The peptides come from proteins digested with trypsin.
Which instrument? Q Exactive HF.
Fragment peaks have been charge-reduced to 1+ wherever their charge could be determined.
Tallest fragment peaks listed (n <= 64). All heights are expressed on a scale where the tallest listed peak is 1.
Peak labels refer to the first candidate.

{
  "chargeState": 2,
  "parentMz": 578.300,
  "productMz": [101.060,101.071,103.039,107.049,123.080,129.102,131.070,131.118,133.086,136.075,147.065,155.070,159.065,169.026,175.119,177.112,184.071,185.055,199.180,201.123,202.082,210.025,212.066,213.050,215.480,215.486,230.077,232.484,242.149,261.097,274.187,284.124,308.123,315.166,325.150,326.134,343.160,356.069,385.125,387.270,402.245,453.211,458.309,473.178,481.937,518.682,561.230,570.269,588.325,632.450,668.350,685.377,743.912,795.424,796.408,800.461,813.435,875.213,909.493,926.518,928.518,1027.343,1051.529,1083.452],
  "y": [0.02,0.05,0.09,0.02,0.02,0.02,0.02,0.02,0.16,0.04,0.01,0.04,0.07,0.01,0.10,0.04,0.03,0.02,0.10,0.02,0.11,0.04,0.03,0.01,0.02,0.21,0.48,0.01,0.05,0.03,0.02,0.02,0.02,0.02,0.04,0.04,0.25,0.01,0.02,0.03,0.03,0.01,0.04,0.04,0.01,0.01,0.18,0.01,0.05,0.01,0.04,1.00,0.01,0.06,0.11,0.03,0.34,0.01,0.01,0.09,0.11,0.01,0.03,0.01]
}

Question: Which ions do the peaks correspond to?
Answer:
101.071	Imm-Q
175.119	y1
202.082	a2
212.066	b2-H2O
213.050	b2-NH3
230.077	b2
242.149	internal IQ
274.187	y2
315.166	a3
325.150	b3-H2O
326.134	b3-NH3
343.160	b3
402.245	y3
453.211	b4-H2O
588.325	y4
668.350	y5-NH3
685.377	y5
796.408	y6-NH3
813.435	y6
909.493	y7-NH3
926.518	y7

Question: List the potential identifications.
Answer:
  NDIQPWQVR, 99%

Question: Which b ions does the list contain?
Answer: b2 and b3.

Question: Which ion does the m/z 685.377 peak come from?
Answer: m/z 685.377 = y5; the last 5 residues (PWQVR), charge 1+.